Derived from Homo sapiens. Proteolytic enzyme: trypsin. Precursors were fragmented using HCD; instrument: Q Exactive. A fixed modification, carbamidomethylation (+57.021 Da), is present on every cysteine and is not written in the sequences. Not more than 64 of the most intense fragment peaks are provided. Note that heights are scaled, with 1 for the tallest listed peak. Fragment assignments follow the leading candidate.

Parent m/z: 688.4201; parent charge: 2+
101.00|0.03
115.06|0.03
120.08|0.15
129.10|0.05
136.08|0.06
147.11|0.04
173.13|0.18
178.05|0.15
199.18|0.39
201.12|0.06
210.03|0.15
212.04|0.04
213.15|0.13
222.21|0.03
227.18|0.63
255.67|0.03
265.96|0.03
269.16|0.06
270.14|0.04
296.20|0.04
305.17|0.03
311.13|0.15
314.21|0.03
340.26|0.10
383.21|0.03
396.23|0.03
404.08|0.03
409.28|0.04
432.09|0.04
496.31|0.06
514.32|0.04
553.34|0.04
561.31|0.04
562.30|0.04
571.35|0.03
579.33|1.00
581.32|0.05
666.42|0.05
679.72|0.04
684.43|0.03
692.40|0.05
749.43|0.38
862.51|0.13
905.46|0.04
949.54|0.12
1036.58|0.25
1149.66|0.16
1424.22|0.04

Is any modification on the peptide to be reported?
Negative.

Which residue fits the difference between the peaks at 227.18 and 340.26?
Between the peaks lies a gap of 113.08, matching leucine or isoleucine (L/I), for which the residue mass is 113.08.

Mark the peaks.
internal LS-28 (173.13), a(2) (199.18), internal LS (201.12), b(2) (227.18), y(2) (269.16), internal LLS-18 (296.20), internal LLS (314.21), b(3) (340.26), y(3) (383.21), b(4)-18 (409.28), b(5)-18 (496.31), b(5) (514.32), y(5)-17 (562.30), y(5) (579.33), b(7)-18 (666.42), b(7) (684.43), y(6) (692.40), y(7) (749.43), y(8) (862.51), y(9) (949.54), y(10) (1036.58), y(11) (1149.66)

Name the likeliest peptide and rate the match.
LLLSSLGIPVNHL (99%)